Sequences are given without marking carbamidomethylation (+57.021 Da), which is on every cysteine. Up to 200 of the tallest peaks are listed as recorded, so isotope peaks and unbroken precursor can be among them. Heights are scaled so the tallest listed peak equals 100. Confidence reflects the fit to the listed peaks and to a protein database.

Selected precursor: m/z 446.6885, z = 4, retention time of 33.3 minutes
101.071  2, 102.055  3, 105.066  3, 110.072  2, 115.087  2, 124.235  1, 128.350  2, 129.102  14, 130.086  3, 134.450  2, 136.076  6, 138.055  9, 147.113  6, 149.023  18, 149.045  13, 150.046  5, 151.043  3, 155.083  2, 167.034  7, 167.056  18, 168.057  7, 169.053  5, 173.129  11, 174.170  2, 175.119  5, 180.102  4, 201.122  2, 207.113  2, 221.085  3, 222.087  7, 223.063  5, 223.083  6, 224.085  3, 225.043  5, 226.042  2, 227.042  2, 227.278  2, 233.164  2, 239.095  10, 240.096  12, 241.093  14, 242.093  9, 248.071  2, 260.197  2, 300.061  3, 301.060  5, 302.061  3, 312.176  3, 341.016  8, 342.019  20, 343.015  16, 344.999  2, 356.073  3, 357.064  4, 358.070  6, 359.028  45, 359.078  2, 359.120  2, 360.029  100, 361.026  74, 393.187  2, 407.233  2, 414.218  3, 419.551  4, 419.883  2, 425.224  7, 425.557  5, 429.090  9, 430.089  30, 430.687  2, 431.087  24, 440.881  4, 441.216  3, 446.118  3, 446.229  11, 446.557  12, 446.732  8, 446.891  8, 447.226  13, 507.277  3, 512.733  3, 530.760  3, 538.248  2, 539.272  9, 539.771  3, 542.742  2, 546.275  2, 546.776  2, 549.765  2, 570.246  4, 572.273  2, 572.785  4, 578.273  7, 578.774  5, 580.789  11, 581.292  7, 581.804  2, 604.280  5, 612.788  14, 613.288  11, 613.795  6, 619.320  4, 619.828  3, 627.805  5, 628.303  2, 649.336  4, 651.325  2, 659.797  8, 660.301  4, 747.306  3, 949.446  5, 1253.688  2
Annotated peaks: 102.055 = E immonium; 110.072 = H immonium; 136.076 = Y immonium; 155.083 = b2-CH4SO; 175.119 = y1; 312.176 = y2; 430.687 = p-CH4SO^4+; 512.733 = y8-NH3^2+; 546.275 = y10-CH4SO^2+; 546.776 = y10-CH4SO^2+ M+1; 549.765 = y9^2+; 578.273 = y10^2+; 578.774 = y10^2+ M+1; 627.805 = y11-CH4SO^2+; 628.303 = y11-CH4SO^2+ M+1; 659.797 = y11^2+; 660.301 = y11^2+ M+1
Proposed sequence: AM[+15.9949]SCYGGRPAM[+15.9949]EEHR [90%]
Chemical formula: C70H110N24O25S3
Precursor mass error: +0.7 ppm
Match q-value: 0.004
Observed mass: 1782.725 Da

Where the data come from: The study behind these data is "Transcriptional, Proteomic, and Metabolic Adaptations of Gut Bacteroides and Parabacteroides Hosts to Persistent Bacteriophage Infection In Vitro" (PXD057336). The peptides come from proteins digested with trypsin. Instrument: Orbitrap Exploris 480 (fragmentation by HCD).